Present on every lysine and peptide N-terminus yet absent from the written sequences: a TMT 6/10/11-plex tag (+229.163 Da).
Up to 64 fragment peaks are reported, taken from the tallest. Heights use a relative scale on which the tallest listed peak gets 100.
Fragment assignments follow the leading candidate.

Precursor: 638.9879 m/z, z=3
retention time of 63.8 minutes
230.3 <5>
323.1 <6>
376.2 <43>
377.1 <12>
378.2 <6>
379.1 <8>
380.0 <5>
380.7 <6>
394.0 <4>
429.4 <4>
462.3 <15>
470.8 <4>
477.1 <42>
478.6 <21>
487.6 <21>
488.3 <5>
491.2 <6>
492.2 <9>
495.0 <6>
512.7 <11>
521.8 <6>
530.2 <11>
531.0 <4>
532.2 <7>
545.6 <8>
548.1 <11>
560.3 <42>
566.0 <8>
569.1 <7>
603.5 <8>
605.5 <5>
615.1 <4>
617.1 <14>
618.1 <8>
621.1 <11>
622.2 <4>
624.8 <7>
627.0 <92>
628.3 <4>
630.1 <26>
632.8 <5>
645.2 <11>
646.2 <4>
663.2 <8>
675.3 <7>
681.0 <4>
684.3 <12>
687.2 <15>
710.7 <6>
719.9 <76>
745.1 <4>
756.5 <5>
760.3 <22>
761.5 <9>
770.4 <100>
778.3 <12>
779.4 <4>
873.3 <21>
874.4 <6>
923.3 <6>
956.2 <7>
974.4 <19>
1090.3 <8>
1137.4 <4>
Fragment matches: y1 = 376.2; y2 = 477.1; y3 = 548.1; y4 = 663.2; y5 = 778.3; y7++ = 521.8; b5 = 687.2; b6 = 873.3; b7 = 974.4; b7++ = 487.6; b8 = 1137.4; b8++ = 569.1; b9++ = 627.0; b10++ = 684.3; b11++ = 719.9; b12++ = 770.4; y4-H2O = 645.2; y5-H2O = 760.3; y6-H2O = 923.3; y6-H2O++ = 462.3; y7-H2O++ = 512.7; b7-H2O++ = 478.6; b8-H2O++ = 560.3; b11-H2O++ = 710.7; y3-H2O or a4 = 530.2; y1 M+1 = 377.1; y5-H2O M+1 = 761.5; y5 M+1 = 779.4; b6 M+1 = 874.4
Candidate sequences: {"GVDGEWTYDDATK": "confident"}
Elemental formula: C79[13C]8H129N17[15N]2O29 | Monoisotopic mass: 1913.9413 Da | Precursor mass error: +0.3 ppm | Backbone bonds with an ion: 8 of 12 | Specificity: one end was not made by the enzyme | Residues the ladder does not order: G1-E5

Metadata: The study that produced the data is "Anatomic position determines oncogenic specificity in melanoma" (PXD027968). This one is from Homo sapiens. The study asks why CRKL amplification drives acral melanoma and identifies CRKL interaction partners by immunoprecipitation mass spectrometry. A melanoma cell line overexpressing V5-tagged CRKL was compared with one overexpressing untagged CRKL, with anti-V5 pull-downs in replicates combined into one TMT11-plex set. Recorded for this sample: strain: WM3918; material: melanoma cells; genotype: CRKL overexpression; extract: anti-V5 immunoprecipitation; multiplexed groups: V5-tagged CRKL bait (6 replicates) and untagged CRKL control (5 replicates). The protein sample was treated with trypsin for digestion. Spectra were recorded on Orbitrap Fusion Lumos using CID fragmentation. The fragment scans are low resolution (about ±0.5 m/z).